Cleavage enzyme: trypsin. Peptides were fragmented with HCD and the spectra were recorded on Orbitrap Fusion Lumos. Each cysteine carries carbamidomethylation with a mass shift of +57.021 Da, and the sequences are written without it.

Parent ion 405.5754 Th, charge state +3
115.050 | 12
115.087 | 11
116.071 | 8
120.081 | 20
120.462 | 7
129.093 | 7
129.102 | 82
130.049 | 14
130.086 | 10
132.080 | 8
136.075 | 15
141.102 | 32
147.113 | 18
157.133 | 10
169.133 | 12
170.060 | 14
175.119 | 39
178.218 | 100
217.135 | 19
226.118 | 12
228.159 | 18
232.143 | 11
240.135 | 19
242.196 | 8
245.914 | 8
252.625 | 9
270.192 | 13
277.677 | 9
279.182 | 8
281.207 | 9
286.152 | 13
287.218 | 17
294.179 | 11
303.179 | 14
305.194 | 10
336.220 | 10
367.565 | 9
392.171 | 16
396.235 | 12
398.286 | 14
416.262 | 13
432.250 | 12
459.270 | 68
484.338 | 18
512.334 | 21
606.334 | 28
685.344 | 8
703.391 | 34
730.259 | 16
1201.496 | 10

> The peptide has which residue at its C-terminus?
It is arginine (R).

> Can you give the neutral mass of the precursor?
From (m/z − 1.00728) × 3 we get 1213.704 Da.

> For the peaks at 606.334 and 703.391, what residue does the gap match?
The two peaks differ by 97.057; this matches proline (P), residue mass 97.053.

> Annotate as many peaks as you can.
- 175.12: y1
- 303.18: y2
- 459.27: y4
- 606.33: y5
- 703.39: y6
- 270.19: b2
- 512.33: b3
- 305.19: b4^2
- 286.15: y2-17
- 242.20: a2
- 484.34: a3
- 120.08: immonium F

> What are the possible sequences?
RLK(+114.04)PFGVQR [0.99]

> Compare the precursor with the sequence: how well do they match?
The calculated m/z is 405.5754, so the error is 0.0 ppm.

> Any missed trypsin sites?
1 missed, following R1.

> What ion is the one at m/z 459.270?
The signal at m/z 459.270 corresponds to y4, namely the last 4 residues (GVQR), charge 1+.